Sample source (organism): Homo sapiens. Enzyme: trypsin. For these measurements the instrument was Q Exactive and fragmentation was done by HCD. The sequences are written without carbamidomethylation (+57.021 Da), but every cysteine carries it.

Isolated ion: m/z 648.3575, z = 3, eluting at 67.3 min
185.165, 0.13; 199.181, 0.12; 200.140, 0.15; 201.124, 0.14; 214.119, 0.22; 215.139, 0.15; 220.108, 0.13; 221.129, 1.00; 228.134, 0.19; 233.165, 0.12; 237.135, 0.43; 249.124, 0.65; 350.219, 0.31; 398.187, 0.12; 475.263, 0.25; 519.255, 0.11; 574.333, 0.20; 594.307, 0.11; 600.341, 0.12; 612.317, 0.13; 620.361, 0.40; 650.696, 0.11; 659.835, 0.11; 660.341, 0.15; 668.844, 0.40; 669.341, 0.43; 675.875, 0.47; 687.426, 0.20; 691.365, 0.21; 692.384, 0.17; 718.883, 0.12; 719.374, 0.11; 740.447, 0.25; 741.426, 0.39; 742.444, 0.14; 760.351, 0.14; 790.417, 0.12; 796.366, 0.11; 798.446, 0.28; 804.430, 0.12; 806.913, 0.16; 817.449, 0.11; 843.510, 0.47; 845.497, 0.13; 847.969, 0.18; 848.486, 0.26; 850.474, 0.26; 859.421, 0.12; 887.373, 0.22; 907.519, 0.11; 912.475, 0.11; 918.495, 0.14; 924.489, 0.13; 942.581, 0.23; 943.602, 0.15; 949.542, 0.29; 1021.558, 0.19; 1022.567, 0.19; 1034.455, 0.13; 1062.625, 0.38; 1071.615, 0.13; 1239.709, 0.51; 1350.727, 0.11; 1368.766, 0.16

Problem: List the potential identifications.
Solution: TFVNIT[Formyl]PAEVGVLVGKDR
Assignment confidence: 90%

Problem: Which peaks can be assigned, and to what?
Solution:
475.263: y4
574.333: y5
687.426: y6
843.510: y8
942.581: y9
1071.615: y10
1239.709: y12
620.361: y12^2
1368.766: y13
741.426: y14^2
798.446: y15^2
847.969: y16^2
249.124: b2
1350.727: y13-H2O
675.875: y13-H2O^2
221.129: a2
200.140: int NI-CO
214.119: int VN
228.134: int NI

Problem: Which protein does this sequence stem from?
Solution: Profilin-1 (PFN1, P07737), residues 39 to 56.

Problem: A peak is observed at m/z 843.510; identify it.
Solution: The identity of the m/z 843.510 peak is y8: the last 8 residues (GVLVGKDR), charge 1+.

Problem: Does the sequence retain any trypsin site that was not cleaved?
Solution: 1 missed, following K16.